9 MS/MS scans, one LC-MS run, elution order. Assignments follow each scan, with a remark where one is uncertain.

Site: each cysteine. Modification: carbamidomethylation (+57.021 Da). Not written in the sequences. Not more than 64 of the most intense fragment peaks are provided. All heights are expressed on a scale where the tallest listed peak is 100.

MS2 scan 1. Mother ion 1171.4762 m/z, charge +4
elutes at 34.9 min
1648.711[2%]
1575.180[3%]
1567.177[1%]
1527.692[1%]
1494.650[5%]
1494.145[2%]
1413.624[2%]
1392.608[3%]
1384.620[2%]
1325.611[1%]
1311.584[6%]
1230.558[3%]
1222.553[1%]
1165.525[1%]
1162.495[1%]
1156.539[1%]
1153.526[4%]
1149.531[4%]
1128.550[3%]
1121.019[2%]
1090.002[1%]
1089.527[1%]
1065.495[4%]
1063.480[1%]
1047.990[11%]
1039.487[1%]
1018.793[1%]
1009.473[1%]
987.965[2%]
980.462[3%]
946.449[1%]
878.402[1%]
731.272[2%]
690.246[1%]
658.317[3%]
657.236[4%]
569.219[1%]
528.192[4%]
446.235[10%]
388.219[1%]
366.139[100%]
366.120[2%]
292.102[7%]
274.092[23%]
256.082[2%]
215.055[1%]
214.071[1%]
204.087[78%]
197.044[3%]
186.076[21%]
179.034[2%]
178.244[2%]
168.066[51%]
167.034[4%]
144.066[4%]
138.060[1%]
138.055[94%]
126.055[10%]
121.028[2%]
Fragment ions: no assignments
Call: no peptide assigned

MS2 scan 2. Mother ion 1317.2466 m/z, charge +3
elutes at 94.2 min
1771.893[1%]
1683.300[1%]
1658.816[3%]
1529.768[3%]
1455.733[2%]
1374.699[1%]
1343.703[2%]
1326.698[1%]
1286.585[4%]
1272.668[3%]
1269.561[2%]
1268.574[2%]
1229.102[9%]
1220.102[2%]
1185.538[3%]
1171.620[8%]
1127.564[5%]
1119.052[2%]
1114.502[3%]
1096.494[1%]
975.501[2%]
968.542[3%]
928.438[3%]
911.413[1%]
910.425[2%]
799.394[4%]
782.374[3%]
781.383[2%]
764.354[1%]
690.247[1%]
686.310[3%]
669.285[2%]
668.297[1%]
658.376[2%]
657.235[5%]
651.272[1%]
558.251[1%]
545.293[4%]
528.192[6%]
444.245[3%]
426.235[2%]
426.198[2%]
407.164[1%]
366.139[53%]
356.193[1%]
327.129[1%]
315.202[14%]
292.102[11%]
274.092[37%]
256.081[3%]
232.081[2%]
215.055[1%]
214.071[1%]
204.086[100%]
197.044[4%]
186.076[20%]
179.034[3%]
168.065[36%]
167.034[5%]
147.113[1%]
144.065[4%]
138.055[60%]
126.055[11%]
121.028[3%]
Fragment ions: 147.113 = y1; 315.202 = y3; 444.245 = y4; 545.293 = y5; 658.376 = y6; 968.542 = y9; 1326.698 = y13; 1455.733 = y14; 558.251 = b6; 686.310 = b7; 799.394 = b8; 928.438 = b9; 1114.502 = b11; 1185.538 = b12; 1286.585 = b13; 426.235 = y4-H2O; 327.129 = b4-H2O; 426.198 = b5-H2O; 668.297 = b7-H2O; 669.285 = b7-NH3; 781.383 = b8-H2O; 782.374 = b8-NH3; 910.425 = b9-H2O; 911.413 = b9-NH3; 1096.494 = b11-H2O; 1268.574 = b13-H2O; 1269.561 = b13-NH3; 138.055 = HexNAc fragment oxonium; 144.065 = HexNAc fragment oxonium; 168.065 = HexNAc-2H2O oxonium; 186.076 = HexNAc-H2O oxonium; 204.086 = HexNAc oxonium; 366.139 = HexHexNAc oxonium; 528.192 = Hex2HexNAc oxonium; 1127.564 = Y0++; 1229.102 = Y1++; 356.193 = int NQI
Call: ADGTVNQIEGEATPVNLTEPAK, glycosylated (about 1696 Da of glycan, composition uncertain)
Est. probability: 0.90

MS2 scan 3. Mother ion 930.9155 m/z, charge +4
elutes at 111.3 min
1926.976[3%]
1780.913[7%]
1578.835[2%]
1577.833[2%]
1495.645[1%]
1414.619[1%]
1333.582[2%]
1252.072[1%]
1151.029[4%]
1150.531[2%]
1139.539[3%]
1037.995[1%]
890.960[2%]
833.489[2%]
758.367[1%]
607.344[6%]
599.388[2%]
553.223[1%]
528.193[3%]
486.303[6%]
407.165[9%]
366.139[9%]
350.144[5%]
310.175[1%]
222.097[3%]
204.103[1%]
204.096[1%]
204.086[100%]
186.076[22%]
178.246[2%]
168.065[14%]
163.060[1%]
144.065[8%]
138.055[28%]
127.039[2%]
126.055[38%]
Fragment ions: 486.303 = y4; 599.388 = y5; 833.489 = y7; 138.055 = HexNAc fragment oxonium; 144.065 = HexNAc fragment oxonium; 168.065 = HexNAc-2H2O oxonium; 186.076 = HexNAc-H2O oxonium; 204.086 = HexNAc oxonium; 366.139 = HexHexNAc oxonium; 528.193 = Hex2HexNAc oxonium; 890.960 = Y1++; 1577.833 = Y0; 1780.913 = Y1; 1926.976 = Y1+Fuc; 1578.835 = Y0 13C
Call: MIENGSLSFLPTLR, glycosylated (about 2143 Da of glycan, composition uncertain)
Est. probability: 0.90

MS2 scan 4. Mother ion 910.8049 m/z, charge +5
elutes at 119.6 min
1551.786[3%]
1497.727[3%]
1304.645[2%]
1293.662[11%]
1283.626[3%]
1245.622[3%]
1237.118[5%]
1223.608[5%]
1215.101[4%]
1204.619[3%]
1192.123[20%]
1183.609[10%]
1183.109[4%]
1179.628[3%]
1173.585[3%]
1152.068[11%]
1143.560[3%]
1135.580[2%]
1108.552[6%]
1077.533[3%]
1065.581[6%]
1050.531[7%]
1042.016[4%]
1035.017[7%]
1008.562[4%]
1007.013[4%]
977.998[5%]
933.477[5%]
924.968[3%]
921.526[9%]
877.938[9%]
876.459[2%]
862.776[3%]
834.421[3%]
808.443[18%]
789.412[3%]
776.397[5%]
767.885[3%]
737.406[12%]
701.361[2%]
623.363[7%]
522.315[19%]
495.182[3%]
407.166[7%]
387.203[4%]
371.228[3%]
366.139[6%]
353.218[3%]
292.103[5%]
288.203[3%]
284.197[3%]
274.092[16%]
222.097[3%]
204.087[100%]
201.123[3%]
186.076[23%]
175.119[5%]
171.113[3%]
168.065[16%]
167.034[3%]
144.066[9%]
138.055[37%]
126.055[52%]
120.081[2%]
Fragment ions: 175.119 = y1; 288.203 = y2; 522.315 = y4; 623.363 = y5; 737.406 = y6; 808.443 = y7; 921.526 = y8; 1008.562 = y9; 1065.581 = y10; 1179.628 = y11; 1551.786 = y15; 776.397 = y15++; 876.459 = y17++; 933.477 = y18++; 1007.013 = y19++; 1050.531 = y20++; 1135.580 = y22++; 171.113 = b2; 284.197 = b3; 371.228 = b4; 1204.619 = b12; 767.885 = y15-NH3++; 924.968 = y18-NH3++; 1042.016 = y20-NH3++; 353.218 = b4-H2O; 701.361 = b7-H2O; 138.055 = HexNAc fragment oxonium; 144.066 = HexNAc fragment oxonium; 168.065 = HexNAc-2H2O oxonium; 186.076 = HexNAc-H2O oxonium; 204.087 = HexNAc oxonium; 274.092 = NeuAc-H2O oxonium; 292.103 = NeuAc oxonium; 366.139 = HexHexNAc oxonium; 862.776 = Y1+++; 1192.123 = Y0++; 1293.662 = Y1++; 201.123 = int LS; 120.081 = imm F
Call: LGLSFNSISAVDNGSLANTPHLR with an N-glycan of about 2165 Da, composition not settled, taking the precursor as the M+2 isotope peak
Est. probability: 0.90

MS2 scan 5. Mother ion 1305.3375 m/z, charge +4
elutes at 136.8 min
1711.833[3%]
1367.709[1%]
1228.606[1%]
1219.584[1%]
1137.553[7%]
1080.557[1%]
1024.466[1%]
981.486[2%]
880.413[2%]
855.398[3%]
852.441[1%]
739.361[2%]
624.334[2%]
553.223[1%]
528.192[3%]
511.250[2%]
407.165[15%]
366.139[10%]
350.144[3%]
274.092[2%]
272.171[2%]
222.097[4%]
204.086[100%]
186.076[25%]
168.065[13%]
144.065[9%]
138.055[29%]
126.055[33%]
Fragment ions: no assignments
Call: none found

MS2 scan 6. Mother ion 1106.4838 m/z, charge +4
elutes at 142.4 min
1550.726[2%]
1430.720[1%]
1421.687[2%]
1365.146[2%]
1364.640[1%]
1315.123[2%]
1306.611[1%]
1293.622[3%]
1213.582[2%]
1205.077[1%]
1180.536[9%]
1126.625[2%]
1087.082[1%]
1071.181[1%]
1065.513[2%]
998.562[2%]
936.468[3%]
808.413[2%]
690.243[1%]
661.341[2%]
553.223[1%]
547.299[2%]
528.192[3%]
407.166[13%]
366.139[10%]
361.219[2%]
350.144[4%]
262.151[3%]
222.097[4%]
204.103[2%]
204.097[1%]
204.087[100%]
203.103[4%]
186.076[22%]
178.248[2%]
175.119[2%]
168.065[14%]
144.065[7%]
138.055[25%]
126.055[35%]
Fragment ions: no assignments
Call: unassigned

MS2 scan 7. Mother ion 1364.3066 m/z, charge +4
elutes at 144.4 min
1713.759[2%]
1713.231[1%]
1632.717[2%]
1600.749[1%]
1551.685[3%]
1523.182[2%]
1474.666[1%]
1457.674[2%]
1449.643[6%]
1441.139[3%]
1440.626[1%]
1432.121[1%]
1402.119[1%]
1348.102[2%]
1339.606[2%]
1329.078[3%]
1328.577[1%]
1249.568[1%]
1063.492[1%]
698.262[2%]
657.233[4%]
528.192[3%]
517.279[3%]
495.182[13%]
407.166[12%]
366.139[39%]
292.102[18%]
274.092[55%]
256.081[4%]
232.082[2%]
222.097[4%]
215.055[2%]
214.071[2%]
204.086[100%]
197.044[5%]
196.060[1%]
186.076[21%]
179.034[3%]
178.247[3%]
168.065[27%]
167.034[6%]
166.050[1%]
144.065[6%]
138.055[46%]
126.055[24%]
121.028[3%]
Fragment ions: no assignments
Call: unassigned

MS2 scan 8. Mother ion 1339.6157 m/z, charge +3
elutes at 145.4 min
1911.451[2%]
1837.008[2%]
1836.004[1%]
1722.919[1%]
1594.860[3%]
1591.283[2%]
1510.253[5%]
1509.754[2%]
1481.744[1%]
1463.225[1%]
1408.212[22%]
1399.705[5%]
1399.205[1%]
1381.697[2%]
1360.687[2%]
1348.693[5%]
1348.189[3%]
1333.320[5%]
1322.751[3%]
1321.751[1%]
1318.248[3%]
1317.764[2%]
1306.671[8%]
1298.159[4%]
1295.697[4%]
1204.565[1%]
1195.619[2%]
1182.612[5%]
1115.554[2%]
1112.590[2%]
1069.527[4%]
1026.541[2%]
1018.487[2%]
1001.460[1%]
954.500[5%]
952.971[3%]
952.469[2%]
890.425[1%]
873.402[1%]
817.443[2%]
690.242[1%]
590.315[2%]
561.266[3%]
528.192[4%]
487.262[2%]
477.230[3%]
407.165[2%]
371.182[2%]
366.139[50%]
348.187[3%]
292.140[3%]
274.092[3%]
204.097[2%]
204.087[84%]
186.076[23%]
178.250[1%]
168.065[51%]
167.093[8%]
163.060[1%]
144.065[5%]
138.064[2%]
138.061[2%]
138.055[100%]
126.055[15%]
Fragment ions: 348.187 = y3; 477.230 = y4; 590.315 = y5; 817.443 = y7; 954.500 = y8; 1069.527 = y9; 1182.612 = y10; 1295.697 = y11; 1594.860 = y13; 1722.919 = y14; 1836.004 = y15; 1026.541 = y17++; 561.266 = b5; 890.425 = b8; 1018.487 = b9; 1204.565 = b10; 873.402 = b8-NH3; 1001.460 = b9-NH3; 138.055 = HexNAc fragment oxonium; 144.065 = HexNAc fragment oxonium; 168.065 = HexNAc-2H2O oxonium; 186.076 = HexNAc-H2O oxonium; 204.087 = HexNAc oxonium; 366.139 = HexHexNAc oxonium; 528.192 = Hex2HexNAc oxonium; 1306.671 = Y0++; 1408.212 = Y1++; 1509.754 = Y2++; 1510.253 = Y2++ 13C; 1837.008 = y15 13C
Call: AFENVTDLQWLILDHNLLENSK plus an N-glycan near 1403 Da; its composition is open, taking the precursor as the M+1 isotope peak
Est. probability: 0.90

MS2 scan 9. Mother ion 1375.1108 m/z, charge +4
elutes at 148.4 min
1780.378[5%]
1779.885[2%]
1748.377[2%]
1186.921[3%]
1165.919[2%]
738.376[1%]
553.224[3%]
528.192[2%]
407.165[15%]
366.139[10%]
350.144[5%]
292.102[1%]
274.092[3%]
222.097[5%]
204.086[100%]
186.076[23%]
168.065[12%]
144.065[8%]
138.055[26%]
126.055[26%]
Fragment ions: no assignments
Call: no reliable match

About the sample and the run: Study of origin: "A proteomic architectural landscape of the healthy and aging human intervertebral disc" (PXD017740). The biological material was derived from Homo sapiens. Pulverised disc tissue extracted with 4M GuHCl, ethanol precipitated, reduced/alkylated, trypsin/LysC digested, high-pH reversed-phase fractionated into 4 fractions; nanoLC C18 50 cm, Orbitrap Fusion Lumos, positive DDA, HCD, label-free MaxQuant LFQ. Sample conditions: material: intervertebral disc; extract: 4M guanidine hydrochloride extract, tryptic peptides; fraction: high pH reversed-phase fraction 2. The proteins underwent trypsin digestion. Which instrument and fragmentation? Orbitrap Fusion Lumos and HCD.